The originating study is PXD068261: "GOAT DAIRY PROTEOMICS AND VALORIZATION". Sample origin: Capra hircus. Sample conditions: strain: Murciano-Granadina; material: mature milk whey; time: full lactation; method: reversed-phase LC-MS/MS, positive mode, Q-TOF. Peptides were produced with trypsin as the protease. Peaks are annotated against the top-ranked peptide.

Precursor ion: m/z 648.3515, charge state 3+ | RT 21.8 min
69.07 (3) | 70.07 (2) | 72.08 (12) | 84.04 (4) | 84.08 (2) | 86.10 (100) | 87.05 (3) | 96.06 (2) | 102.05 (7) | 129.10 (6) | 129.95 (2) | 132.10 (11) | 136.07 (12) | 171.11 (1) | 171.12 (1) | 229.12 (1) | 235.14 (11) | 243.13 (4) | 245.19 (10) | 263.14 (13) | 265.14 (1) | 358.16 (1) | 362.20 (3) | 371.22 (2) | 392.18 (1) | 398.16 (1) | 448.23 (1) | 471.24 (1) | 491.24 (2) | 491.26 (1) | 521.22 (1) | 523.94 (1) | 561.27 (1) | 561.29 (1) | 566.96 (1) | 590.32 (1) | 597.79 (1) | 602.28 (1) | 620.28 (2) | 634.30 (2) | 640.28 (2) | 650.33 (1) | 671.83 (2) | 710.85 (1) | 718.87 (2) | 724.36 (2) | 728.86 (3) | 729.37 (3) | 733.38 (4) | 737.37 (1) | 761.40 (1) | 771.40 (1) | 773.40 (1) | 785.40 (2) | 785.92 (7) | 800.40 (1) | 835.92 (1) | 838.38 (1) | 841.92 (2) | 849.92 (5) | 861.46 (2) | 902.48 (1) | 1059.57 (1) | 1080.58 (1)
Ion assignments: 70.07 -> imm P, 72.08 -> imm V, 84.04 -> imm E-H2O, 84.08 -> imm K-NH3, 86.10 -> imm L/I, 87.05 -> imm N, 102.05 -> imm E, 132.10 -> y1, 136.07 -> imm Y, 235.14 -> a2, 243.13 -> int EL, 245.19 -> y2, 263.14 -> b2, 358.16 -> int VEE, 362.20 -> b3, 371.22 -> int ELK, 392.18 -> int YVE, 398.16 -> int PEGN, 471.24 -> b8-NH3²⁺, 491.26 -> b4, 602.28 -> b5-H2O, 620.28 -> b5, 728.86 -> b13²⁺, 733.38 -> b6, 785.40 -> b14²⁺, 849.92 -> b15²⁺, 861.46 -> b7, 1059.57 -> b9
Sequences that fit:
  VYVEELKPTPEGNLEIL | near certain
Modifications: none
Chemical formula: C89H143N19O29
Precursor error: +1.4 ppm
Measured neutral mass: 1942.033 Da
Termini: one end was not made by the enzyme
Order not fixed by the main ion series: V1-Y2, P8-T9, P10-N13